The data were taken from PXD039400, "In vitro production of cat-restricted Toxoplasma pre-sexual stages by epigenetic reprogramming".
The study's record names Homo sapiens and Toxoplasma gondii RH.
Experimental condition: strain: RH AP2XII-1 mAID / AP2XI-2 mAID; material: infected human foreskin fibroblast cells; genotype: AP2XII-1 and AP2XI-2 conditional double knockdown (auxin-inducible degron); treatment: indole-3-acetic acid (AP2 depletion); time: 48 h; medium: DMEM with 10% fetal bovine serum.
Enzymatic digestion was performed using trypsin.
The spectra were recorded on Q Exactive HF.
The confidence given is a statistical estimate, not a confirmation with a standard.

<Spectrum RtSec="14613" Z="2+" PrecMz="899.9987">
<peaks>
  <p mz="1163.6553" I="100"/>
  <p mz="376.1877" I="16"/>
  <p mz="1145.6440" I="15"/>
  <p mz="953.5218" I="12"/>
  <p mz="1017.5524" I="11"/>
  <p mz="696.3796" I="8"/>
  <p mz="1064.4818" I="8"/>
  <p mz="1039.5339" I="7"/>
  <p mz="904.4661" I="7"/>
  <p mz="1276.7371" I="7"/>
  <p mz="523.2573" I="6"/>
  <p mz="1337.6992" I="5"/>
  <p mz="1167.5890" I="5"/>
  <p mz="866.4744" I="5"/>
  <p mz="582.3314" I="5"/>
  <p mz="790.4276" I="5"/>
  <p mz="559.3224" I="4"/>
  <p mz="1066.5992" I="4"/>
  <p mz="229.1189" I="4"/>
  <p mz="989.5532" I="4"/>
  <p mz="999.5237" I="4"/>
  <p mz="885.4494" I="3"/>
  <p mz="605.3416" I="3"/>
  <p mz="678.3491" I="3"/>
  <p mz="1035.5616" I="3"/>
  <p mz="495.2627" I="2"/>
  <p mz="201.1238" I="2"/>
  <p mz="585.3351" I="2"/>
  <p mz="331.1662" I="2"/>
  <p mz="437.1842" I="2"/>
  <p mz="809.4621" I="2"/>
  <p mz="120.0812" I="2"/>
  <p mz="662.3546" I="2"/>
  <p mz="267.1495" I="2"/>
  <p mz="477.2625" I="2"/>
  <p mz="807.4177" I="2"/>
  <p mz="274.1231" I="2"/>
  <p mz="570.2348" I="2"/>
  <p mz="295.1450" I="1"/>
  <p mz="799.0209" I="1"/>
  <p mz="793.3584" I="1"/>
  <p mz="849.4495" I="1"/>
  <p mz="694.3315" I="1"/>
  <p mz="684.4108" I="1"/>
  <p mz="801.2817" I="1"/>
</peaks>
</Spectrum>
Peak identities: 120.08 is imm F, 201.12 is a2, 229.12 is b2, 267.15 is int(FF-CO), 295.15 is int(FF), 376.19 is b3, 477.26 is y9 2+, 495.26 is a4, 523.26 is b4, 559.32 is y5, 582.33 is y11 2+, 605.34 is int(PISGLH), 696.38 is y6, 809.46 is y7, 849.45 is y8-NH3, 866.47 is y8, 953.52 is y9, 1066.60 is y10, 1145.64 is y11-H2O, 1163.66 is y11, 1276.74 is y12
Top candidate: DIFFIPISGLHGQNLK 99%
Mods: none; Formula: C85H131N21O22; Calculated mass: 1797.9778 Da; Matched intensity: 71%; Backbone bonds with an ion: 10 of 15; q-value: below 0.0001; Neutral mass: 1797.983 Da